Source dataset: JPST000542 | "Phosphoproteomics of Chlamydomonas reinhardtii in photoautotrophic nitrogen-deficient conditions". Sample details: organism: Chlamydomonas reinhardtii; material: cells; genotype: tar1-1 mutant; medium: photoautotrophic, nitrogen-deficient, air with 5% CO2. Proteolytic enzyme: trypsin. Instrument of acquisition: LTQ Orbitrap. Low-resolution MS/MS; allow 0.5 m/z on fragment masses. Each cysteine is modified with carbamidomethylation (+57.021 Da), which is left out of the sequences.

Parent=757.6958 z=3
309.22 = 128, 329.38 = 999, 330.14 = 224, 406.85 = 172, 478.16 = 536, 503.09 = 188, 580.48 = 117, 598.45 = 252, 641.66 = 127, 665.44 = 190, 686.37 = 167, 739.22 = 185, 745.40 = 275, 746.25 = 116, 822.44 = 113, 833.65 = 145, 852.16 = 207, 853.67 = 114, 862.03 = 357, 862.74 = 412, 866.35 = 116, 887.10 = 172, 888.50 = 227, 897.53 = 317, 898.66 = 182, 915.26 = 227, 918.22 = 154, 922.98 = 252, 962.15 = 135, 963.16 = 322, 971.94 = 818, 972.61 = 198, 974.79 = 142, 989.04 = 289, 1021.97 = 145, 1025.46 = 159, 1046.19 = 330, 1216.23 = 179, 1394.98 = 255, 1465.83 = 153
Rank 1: (pyro)-QAS(ph)GAAGAAAVAGGLEGLAGEGLPGR
How sure: 90%
Molecular formula: C92H152N29O36P
Monoisotopic mass: 2270.0692 Da
Matched intensity: 55%
Residues whose order the peaks leave open: Q1-G4, A8-V11, G14-L15, E16-G20, P24-R26
Fragment assignments: b4 at 406.85; b5 at 478.16; b14-H3PO4++ at 503.09; y14++ at 641.66; y8-NH3 at 739.22; b20++ at 822.44; y19++ at 833.65; y9-NH3 at 852.16; y20++ at 862.03; b22-H3PO4++ at 866.35; b21++ at 887.10; y21-H2O++ at 888.50; y21++ at 897.53; b22++ at 915.26; b11 at 918.22; b23-H3PO4++ at 922.98; b23-H2O++ at 963.16; b23++ at 971.94; b12 at 989.04; b13 at 1046.19; b15 at 1216.23